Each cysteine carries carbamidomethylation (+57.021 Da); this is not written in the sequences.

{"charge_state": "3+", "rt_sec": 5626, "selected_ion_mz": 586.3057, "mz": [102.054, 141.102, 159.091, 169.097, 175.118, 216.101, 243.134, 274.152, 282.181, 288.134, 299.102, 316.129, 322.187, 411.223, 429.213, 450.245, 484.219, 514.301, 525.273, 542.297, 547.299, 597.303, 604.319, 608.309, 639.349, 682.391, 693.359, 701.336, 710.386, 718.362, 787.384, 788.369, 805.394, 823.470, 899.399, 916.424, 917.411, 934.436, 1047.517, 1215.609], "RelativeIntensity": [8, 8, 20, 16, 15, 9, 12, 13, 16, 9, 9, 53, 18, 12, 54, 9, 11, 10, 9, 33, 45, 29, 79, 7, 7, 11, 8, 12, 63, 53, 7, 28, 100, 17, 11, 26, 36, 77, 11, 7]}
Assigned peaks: {"175.12": "y1", "322.19": "y2", "450.25": "y3", "547.30": "y4", "274.15": "y4++", "604.32": "y5", "718.36": "y6", "805.39": "y7", "934.44": "y8", "1047.52": "y9", "1215.61": "y11", "608.31": "y11++", "316.13": "b2", "429.21": "b3", "542.30": "b4", "639.35": "b5", "710.39": "b6", "823.47": "b7", "701.34": "y6-NH3", "787.38": "y7-H2O", "788.37": "y7-NH3", "916.42": "y8-H2O", "917.41": "y8-NH3", "288.13": "a2", "514.30": "a4", "682.39": "a6", "141.10": "PA-CO internal", "169.10": "PA internal", "243.13": "EI internal", "282.18": "LPA internal", "411.22": "PAIE internal", "102.05": "immonium E", "159.09": "immonium W"}
Match: WEILPAIESNGPQFR
ID confidence: 99%
Modifications: none | Formula: C81H121N21O23 | Precursor error: +0.5 ppm | Cleavages seen: 13 of 14 | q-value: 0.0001 | Source protein: Allyl alcohol dehydrogenase-like protein (KIW84_025105, A0A9D4YIK9) | Protein's organism: Pisum sativum | Precursor neutral mass: 1755.895 Da

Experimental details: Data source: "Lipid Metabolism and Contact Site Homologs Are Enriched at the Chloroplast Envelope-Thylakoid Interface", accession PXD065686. Sample origin: Lathyrus oleraceus. Recorded for this sample: material: chloroplast membrane fraction; extract: sucrose gradient membrane fraction, in-gel tryptic digest. Cleaved with trypsin. Instrument used: Orbitrap Eclipse.